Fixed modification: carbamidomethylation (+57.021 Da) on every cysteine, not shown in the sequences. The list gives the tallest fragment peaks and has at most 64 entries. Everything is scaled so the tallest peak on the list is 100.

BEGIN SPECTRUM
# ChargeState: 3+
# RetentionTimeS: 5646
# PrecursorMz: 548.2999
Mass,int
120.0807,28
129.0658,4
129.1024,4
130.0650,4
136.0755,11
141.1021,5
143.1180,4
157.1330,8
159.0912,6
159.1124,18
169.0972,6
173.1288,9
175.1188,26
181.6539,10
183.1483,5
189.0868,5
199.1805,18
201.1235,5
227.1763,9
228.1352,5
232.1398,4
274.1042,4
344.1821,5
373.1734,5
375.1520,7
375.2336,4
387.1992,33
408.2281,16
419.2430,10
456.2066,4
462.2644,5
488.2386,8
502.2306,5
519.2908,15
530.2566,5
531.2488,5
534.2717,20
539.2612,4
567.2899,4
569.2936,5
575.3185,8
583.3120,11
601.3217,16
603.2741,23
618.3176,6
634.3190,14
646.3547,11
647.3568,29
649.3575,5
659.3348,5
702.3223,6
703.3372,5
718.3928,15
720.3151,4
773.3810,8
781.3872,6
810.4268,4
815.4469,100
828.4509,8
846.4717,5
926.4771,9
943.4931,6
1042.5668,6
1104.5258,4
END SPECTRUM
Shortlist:
1. ILTSGEVQPAIDMLR (0.99)
Elemental formula: C71H123N19O23S | Calculated monoisotopic mass: 1641.8760 Da | Precursor mass error: +1.1 ppm | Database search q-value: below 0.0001 | Species: Mycobacterium tuberculosis | Neutral mass: 1641.878 Da
Marked peaks:
* 141.1021 = int(PA-CO)
* 169.0972 = int(PA)
* 175.1188 = y1
* 199.1805 = a2
* 227.1763 = b2
* 228.1352 = int(VQ)
* 274.1042 = int(SGE)
* 373.1734 = int(SGEV)
* 375.1520 = int(TSGE)
* 408.2281 = y7++
* 419.2430 = y3
* 534.2717 = y4
* 583.3120 = b6-H2O
* 601.3217 = b6
* 647.3568 = y5
* 718.3928 = y6
* 810.4268 = b8-H2O
* 815.4469 = y7
* 828.4509 = b8
* 926.4771 = y8-NH3
* 943.4931 = y8
* 1042.5668 = y9
Likely co-fragmented peptide: STWYTVMAVTDPDR (3+), giving b2 189.0868, y3 387.1992, y4 502.2306, y5 603.2741, y7 773.3810

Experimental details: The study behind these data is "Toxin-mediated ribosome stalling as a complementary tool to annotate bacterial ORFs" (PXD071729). Species: Mycobacterium tuberculosis H37Rv. Digested with trypsin. Data were collected on Orbitrap Eclipse.